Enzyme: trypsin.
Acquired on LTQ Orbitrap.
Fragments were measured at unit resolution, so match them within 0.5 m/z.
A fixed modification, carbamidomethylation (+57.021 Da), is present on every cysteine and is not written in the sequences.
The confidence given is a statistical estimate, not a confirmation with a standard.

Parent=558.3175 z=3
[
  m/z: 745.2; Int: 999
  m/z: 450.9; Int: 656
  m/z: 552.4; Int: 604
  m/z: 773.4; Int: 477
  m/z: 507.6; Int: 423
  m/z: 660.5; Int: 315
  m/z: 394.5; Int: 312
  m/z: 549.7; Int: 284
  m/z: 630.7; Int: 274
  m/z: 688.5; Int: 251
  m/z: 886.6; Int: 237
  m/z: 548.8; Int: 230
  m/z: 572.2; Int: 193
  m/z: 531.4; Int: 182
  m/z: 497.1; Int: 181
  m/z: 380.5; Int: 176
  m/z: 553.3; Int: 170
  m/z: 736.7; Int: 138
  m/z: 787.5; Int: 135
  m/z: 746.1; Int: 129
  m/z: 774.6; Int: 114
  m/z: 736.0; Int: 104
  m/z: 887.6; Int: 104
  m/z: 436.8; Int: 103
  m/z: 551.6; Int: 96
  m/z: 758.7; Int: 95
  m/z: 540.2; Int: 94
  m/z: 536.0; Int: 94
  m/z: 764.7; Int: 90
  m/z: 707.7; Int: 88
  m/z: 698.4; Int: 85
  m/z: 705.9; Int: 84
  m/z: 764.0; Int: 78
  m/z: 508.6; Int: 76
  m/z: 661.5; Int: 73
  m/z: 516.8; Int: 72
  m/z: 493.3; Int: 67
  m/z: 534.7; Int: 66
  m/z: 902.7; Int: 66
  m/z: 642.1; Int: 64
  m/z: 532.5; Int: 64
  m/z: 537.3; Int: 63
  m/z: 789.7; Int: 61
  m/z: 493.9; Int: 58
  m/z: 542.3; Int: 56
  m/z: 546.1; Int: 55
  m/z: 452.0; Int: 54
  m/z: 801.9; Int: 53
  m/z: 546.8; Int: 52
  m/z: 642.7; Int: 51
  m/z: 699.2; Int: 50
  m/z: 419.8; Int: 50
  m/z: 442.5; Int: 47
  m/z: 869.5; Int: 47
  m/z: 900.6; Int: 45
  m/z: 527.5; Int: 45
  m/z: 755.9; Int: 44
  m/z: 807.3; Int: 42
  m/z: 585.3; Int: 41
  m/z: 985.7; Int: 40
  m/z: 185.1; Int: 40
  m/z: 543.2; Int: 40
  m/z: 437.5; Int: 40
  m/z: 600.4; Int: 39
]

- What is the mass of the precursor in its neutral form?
  Using (m/z − 1.00728) × 3, the mass is 1671.931 Da.

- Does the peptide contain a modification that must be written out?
  No, none.

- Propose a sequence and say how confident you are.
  {"ALNDHHVLLEGTLLK": "almost certain, 99%"}

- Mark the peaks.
  531.4: y5 | 660.5: y6 +E | 773.4: y7 +L | 886.6: y8 +L | 985.7: y9 +V | 630.7: y11^2 +HH | 745.2: y13^2 +ND | 497.1: y13^3 | 185.1: b2 +AL | 551.6: b5 +NDH | 688.5: b6 +H | 787.5: b7 +V | 394.5: b7^2 | 900.6: b8 +L | 450.9: b8^2 | 507.6: b9^2 +L | 572.2: b10^2 +E | 600.4: b11^2 +G | 707.7: b13^2 +TL | 764.0: b14^2 +L | 736.0: y13-18^2 | 698.4: b13-18^2 | 552.4: prec-18^3 | 532.5: y5+i | 661.5: y6+i | 774.6: y7+i | 887.6: y8+i

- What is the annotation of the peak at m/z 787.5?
  You are looking at b7 at m/z 787.5, which corresponds to the first 7 residues (ALNDHHV), charge 1+.

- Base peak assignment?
  The m/z 745.2 peak is y13^2, meaning the last 13 residues (NDHHVLLEGTLLK), charge 2+.

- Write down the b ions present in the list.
  b2, b5, b6, b7, b8, b9, b10, b11, b13 and b14.